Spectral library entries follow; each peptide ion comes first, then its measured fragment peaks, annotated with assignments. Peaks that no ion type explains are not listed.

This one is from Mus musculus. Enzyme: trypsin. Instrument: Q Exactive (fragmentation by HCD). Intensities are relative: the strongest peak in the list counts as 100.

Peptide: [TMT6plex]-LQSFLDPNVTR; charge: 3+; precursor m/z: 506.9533
[101.071,2] [imm Q] [120.081,100] [imm F] [158.092,4] [y1-NH3] [175.119,21] [y1] [184.108,2] [int. PN-CO] [201.123,3] [int. VT]
[212.103,20] [int. PN] [229.118,3] [int. LD] [230.170,29] [whole tag] [259.140,5] [y2-NH3] [276.166,7] [y2] [285.155,3] [y5-NH3 2+]
[293.669,11] [y5 2+] [311.171,7] [int. PNV] [315.259,7] [a1] [343.254,21] [b1] [375.235,6] [y3] [443.318,4] [a2]
[471.312,26] [b2] [472.251,7] [y4-NH3] [489.277,16] [y4] [530.349,12] [a3] [540.333,20] [b3-H2O] [558.344,43] [b3]
[569.303,6] [y5-NH3] [586.330,70] [y5] [677.417,12] [a4] [687.401,5] [b4-H2O] [701.357,5] [y6] [705.412,19] [b4]
[814.444,3] [y7] [933.522,4] [b6]
Confidence: firm

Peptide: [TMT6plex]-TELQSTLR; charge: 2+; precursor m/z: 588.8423
[101.071,13] [imm Q] [112.087,12] [imm R-NH3] [157.108,4] [y1-H2O] [158.092,24] [y1-NH3] [175.119,100] [y1] [187.144,9] [int. TL-CO]
[215.139,6] [int. TL] [230.170,49] [whole tag] [242.149,4] [int. LQ] [271.176,18] [y2-NH3] [288.202,42] [y2] [303.222,8] [a1]
[331.217,11] [b1] [389.250,5] [y3] [432.265,8] [a2] [460.260,39] [b2] [476.282,7] [y4] [545.349,6] [a3]
[573.344,34] [b3] [579.837,16] [precursor-H2O 2+] [604.341,8] [y5] [673.406,6] [a4] [701.402,34] [b4] [717.424,22] [y6]
[760.439,5] [a5] [770.422,12] [b5-H2O] [788.433,23] [b5] [846.466,15] [y7] [861.486,7] [a6] [871.471,19] [b6-H2O]
[889.482,18] [b6]
Confidence: firm

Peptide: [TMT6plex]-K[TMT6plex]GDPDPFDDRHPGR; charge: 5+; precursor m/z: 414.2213
[110.071,23] [imm H] [112.087,5] [imm R-NH3] [120.081,15] [imm F] [158.092,3] [y1-NH3] [165.100,5] [y3 2+] [175.119,31] [y1]
[213.086,3] [int. DP] [230.170,17] [whole tag] [232.140,4] [y2] [311.680,15] [y5 2+] [322.728,8] [b2 2+] [329.193,15] [y3]
[366.181,4] [y9 3+] [369.194,17] [y6 2+] [380.241,100] [b3 2+] [426.707,13] [y7 2+] [428.767,8] [b4 2+] [466.251,6] [y4]
[486.281,28] [b5 2+] [500.241,13] [y8 2+] [548.767,16] [y9 2+]
Confidence: firm

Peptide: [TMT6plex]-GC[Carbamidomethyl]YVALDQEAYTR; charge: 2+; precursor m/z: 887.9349
[101.071,8] [imm Q] [112.087,10] [imm R-NH3] [133.043,7] [imm C(cam)] [136.076,33] [imm Y] [158.092,16] [y1-NH3] [175.119,72] [y1]
[230.170,75] [whole tag] [237.123,6] [int. YT-CO] [244.093,10] [int. DQ] [258.108,7] [int. QE] [259.140,23] [y2-NH3] [259.196,9] [a1]
[265.118,7] [int. YT] [276.166,10] [y2] [287.191,22] [b1] [329.145,6] [int. QEA] [373.134,8] [int. DQE] [419.227,26] [a2]
[422.203,11] [y3-NH3] [439.229,11] [y3] [447.220,38] [b2] [510.266,48] [y4] [582.290,35] [a3] [610.284,49] [b3]
[681.358,22] [a4] [709.353,66] [b4] [749.356,10] [y6-H2O] [750.341,12] [y6-NH3] [767.367,100] [y6] [780.390,70] [b5]
[878.928,7] [precursor-H2O 2+] [882.392,13] [y7] [893.474,29] [b6] [995.475,13] [y8] [1008.500,75] [b7] [1066.515,36] [y9]
[1136.560,13] [b8] [1165.584,18] [y10] [1265.600,20] [b9] [1328.646,13] [y11] [1336.639,13] [b10] [1488.677,9] [y12]
Confidence: firm